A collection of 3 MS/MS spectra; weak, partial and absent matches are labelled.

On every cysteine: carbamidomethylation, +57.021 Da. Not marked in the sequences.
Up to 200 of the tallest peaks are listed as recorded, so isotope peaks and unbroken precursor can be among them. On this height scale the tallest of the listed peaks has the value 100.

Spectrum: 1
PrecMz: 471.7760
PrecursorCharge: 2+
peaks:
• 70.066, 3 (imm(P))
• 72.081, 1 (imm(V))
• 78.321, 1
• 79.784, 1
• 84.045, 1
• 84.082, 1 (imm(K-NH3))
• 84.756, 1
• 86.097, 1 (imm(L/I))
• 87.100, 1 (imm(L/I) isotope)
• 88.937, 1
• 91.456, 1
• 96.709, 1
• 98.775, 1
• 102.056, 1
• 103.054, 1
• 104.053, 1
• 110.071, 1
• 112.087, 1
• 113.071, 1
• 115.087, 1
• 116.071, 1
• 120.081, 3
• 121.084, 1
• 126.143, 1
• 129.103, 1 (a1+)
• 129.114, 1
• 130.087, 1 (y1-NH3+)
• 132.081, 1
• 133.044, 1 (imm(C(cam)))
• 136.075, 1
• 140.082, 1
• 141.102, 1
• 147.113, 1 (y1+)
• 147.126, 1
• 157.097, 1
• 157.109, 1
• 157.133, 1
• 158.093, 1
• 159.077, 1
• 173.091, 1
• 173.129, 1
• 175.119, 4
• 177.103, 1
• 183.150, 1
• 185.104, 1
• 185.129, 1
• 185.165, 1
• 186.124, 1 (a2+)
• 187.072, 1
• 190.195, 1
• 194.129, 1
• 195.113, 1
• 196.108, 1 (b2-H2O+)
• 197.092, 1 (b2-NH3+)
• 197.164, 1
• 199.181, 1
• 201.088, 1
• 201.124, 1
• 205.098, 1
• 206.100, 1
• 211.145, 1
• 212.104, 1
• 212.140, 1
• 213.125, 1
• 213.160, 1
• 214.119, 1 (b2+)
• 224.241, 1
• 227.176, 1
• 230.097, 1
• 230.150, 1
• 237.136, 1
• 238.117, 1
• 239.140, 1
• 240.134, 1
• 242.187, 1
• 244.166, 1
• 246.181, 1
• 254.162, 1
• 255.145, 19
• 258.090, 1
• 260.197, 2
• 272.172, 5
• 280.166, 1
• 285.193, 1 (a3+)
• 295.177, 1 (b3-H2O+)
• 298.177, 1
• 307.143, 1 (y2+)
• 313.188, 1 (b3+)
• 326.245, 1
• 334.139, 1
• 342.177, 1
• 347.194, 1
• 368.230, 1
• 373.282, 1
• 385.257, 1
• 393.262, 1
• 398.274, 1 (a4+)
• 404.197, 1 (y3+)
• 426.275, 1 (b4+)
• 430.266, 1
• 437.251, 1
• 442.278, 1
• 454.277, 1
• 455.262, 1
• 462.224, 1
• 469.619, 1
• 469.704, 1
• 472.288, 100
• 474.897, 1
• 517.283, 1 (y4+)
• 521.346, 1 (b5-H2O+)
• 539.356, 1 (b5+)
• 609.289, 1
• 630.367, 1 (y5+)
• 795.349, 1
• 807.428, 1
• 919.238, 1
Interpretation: K[Formyl]GVIIPCK
Confidence in the match: possible
Other possibilities: [Formyl]-KGVIIPCK - unlikely

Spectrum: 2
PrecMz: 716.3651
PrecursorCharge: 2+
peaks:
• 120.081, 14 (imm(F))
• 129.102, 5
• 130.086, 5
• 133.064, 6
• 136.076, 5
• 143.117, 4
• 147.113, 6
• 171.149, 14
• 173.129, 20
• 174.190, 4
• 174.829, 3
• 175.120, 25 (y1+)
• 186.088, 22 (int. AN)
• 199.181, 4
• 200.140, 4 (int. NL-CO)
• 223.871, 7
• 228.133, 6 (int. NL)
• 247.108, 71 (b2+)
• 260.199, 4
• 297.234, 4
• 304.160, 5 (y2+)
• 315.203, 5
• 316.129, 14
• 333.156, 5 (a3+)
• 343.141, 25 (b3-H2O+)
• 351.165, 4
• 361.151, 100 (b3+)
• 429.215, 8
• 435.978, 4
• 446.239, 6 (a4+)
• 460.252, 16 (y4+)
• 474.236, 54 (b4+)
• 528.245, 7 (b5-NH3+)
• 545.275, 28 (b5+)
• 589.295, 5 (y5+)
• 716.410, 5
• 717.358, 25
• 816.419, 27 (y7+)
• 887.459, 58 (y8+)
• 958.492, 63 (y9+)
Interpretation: [Formyl]-FANLAAVQEGVER
Confidence in the match: probable

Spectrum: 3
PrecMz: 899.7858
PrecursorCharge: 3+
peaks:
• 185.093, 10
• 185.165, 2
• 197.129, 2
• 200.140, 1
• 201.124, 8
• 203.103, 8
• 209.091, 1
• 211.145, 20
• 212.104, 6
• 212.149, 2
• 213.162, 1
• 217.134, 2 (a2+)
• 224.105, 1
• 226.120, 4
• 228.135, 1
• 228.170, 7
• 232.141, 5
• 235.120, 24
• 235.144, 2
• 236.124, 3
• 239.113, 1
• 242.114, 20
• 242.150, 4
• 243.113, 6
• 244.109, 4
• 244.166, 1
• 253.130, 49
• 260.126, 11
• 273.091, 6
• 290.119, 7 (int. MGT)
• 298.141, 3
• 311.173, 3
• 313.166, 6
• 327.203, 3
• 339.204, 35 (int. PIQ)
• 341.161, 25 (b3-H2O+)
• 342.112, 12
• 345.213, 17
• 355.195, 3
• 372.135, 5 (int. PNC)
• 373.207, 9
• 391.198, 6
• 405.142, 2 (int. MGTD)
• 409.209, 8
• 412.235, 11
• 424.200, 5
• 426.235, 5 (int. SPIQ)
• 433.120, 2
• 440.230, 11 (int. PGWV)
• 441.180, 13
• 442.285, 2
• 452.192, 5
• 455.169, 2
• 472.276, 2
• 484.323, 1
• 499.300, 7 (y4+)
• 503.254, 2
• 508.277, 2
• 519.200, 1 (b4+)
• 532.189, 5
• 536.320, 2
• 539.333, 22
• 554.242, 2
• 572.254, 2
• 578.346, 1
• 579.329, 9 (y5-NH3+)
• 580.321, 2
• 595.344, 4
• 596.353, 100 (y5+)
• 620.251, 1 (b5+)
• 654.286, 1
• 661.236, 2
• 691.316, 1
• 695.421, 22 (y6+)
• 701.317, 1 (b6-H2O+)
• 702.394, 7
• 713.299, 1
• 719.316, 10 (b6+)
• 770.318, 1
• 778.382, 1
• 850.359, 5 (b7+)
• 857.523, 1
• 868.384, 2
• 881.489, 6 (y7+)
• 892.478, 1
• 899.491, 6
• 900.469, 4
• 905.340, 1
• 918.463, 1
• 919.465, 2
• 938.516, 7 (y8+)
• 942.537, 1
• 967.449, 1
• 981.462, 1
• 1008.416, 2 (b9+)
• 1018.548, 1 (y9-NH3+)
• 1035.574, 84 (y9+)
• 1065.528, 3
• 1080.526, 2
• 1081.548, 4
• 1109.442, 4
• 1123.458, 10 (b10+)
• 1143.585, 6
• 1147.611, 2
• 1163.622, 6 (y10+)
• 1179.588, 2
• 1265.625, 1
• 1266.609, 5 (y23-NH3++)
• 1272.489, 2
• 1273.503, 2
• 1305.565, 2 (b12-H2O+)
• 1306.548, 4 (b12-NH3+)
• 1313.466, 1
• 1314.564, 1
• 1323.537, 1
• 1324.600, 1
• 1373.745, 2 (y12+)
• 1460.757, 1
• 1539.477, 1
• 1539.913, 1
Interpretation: FPNCTVMGTDISPIQPGWVPPNIR selected as M+1
Confidence in the match: confident

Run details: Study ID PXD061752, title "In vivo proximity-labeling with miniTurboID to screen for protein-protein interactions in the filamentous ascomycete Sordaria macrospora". The sample under study is from Sordaria macrospora. The digest was prepared with trypsin. Instrument = Q Exactive HF. Note that fragments of known charge are reported as if singly charged.